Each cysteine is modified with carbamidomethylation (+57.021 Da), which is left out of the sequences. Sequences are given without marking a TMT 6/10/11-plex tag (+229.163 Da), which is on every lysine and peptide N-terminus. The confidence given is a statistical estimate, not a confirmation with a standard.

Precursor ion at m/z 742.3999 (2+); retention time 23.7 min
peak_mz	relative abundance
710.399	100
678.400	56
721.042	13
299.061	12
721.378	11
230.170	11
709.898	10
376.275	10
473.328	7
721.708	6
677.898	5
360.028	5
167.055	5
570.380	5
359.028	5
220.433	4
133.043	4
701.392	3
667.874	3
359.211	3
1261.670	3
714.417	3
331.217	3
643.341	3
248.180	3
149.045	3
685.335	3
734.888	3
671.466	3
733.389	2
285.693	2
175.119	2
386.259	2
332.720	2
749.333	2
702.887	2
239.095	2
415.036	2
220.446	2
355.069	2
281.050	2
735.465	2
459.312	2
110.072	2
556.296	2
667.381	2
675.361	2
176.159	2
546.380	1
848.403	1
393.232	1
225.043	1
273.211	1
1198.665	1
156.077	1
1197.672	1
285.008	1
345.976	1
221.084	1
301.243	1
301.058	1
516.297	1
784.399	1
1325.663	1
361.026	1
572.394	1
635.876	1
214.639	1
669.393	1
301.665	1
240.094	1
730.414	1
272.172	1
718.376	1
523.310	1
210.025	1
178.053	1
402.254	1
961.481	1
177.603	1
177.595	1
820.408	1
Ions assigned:
y1	376.275
y2	523.310
y4	735.465
b1	359.211
b4	749.333
b5	848.403
b6	961.481
y2-CH4SO	459.312
y3-CH4SO	572.394
y4-CH4SO	671.466
b4-CH4SO	685.335
b5-CH4SO	784.399
a1	331.217
a5	820.408
prec-CH4SO 2+	710.399
prec-H2O 2+	733.389
tag ion	230.170
Ranked matches:
  EM[Oxidation]QDVLM[Oxidation]K (fairly confident)
Modifications: oxidation on M2 and oxidation on M7 | Elemental formula: C57[13C]8H112N12[15N]2O20S2 | Monoisotopic mass: 1482.7828 Da | Precursor mass error: +1.7 ppm | Intensity explained: 39% | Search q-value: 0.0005 | Protein match: DUF169 domain-containing protein (DQK91_10965, A0A6P1ZIZ5) | Protein positions: 5-12 | Taxon: Oceanidesulfovibrio marinus

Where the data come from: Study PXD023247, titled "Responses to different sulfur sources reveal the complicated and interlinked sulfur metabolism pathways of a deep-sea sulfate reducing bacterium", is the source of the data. Organism(s): Oceanidesulfovibrio marinus. Sample details: run type: fraction series; strain: CS1; material: cells. Protease used: trypsin. Measured on Q Exactive Plus (HCD).